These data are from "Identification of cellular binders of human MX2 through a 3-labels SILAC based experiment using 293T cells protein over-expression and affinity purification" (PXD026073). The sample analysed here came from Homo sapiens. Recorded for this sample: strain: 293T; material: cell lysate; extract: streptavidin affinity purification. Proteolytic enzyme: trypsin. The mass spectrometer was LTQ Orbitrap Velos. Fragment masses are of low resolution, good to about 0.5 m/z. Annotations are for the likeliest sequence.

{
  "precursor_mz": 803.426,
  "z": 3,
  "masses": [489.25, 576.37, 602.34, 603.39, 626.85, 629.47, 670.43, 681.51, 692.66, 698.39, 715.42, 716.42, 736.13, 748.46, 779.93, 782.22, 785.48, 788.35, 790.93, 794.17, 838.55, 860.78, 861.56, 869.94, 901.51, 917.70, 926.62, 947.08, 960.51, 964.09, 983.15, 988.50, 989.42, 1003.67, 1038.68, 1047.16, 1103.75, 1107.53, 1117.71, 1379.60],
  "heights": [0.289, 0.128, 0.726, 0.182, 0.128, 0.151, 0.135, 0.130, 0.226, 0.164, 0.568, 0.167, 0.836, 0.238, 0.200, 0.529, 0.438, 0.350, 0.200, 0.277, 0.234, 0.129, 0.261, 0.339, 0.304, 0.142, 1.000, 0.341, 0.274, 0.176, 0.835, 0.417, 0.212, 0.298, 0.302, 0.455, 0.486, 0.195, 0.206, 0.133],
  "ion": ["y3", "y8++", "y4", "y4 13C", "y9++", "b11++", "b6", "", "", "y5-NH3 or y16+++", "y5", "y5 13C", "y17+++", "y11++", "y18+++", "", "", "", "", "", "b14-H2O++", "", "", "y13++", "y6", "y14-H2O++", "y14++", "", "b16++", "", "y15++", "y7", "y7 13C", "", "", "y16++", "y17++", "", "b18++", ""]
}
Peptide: AMLQLLQDKDTYSWLLK[Carbamidomethyl]ER (50%) or AMLQLLQDKDTYSWLLKE[Carbamidomethyl]R (25%) or other (25%)
Too few site-determining ions to place the modification firmly.
Measured neutral mass: 2407.256 Da